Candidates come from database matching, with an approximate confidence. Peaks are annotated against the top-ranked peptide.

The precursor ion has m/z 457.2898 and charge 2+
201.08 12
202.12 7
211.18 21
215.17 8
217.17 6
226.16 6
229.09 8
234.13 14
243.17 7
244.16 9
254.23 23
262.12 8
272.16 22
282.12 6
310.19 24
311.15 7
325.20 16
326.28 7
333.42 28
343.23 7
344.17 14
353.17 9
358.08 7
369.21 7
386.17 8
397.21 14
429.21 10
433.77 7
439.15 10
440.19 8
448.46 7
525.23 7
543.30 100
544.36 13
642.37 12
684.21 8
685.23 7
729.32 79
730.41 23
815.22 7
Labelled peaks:
m/z 217.17: y2-NH3
m/z 234.13: y2
m/z 244.16: a3
m/z 254.23: b3-H2O
m/z 272.16: b3
m/z 343.23: a4
m/z 353.17: b4-H2O
m/z 429.21: y4-NH3
m/z 448.46: parent-H2O++
m/z 525.23: y5-H2O
m/z 543.30: y5
m/z 544.36: y5 iso1
m/z 642.37: y6
m/z 729.32: y7
m/z 730.41: y7 iso1
Best match: ALSVPLVSK, 99%
Elemental formula: C42H76N10O12; Intensity explained: 57%; Bonds covered: 4 of 8; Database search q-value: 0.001; Protein: tRNA(Met) cytidine acetate ligase (tmcAL, O34513); Protein positions: 354-362; Organism: Bacillus subtilis

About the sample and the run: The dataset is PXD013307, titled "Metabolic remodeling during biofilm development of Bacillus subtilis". The sample derives from Bacillus subtilis subsp. subtilis NCIB 3610 = ATCC 6051 = DSM 10. Enzyme: trypsin. Precursors were fragmented using HCD. The fragment scans are low resolution (about ±0.5 m/z).